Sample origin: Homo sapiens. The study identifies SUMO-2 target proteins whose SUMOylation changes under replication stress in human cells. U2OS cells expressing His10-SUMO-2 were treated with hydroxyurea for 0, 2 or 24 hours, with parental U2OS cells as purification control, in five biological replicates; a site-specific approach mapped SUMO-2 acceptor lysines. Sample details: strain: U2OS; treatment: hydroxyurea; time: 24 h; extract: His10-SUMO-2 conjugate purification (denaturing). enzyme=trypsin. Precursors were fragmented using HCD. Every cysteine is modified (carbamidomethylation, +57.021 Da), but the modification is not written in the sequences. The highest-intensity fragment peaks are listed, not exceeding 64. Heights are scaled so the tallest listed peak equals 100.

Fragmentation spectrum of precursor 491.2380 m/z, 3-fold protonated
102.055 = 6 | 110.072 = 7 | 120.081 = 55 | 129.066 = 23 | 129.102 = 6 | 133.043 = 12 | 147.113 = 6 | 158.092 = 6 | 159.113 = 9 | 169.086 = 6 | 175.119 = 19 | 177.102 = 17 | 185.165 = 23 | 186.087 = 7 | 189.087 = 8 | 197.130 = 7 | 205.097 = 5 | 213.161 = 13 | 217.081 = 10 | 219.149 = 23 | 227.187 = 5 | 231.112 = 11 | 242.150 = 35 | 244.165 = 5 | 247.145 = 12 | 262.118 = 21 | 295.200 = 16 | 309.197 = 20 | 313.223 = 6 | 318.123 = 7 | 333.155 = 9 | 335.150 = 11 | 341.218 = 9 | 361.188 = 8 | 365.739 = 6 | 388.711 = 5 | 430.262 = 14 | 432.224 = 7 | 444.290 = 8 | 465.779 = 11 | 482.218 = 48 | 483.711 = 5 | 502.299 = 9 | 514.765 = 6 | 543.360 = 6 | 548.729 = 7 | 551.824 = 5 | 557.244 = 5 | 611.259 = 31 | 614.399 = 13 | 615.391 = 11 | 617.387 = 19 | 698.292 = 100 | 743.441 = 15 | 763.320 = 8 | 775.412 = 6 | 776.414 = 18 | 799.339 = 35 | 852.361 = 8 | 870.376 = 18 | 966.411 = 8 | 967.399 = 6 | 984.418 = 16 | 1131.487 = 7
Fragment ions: 175.119 y1 | 335.150 y2 | 482.218 y3 | 611.259 y4 | 698.292 y5 | 799.339 y6 | 870.376 y7 | 984.418 y8 | 1131.487 y9 | 129.066 b2 | 242.150 b3 | 341.218 b4 | 158.092 y1-17 | 318.123 y2-17 | 852.361 y7-18 | 966.411 y8-18 | 967.399 y8-17 | 483.711 y8-18^2+ | 557.244 y9-18^2+ | 313.223 a4 | 185.165 internal IV-28 | 186.087 internal NA | 189.087 internal TS | 213.161 internal IV | 217.081 internal SE | 219.149 internal VF-28 | 247.145 internal VF | 262.118 internal FN | 333.155 internal FNA | 361.188 internal VFN | 432.224 internal VFNA | 102.055 immonium E | 120.081 immonium F | 133.043 immonium C(cam)
Shortlist:
  GAIVFNATSEFCR (confidence 0.99)
Modified residues: only the fixed ones
Monoisotopic mass: 1470.6925 Da
Mass error: -0.3 ppm
Explained intensity: 68%
Backbone bonds with an ion: 11 of 12
Source protein: U4/U6.U5 tri-snRNP-associated protein 1 (SART1, O43290)
Residues: 549-561
Precursor neutral mass: 1470.692 Da
Residues the ladder does not order: G1-A2
Further peaks fit a co-eluting peptide: IRLPHLEAVVIGR, charge 3, m/z 491.64; its peaks: 444.290 y4 | 543.360 y5 | 614.399 y6 | 617.387 b5 | 743.441 y7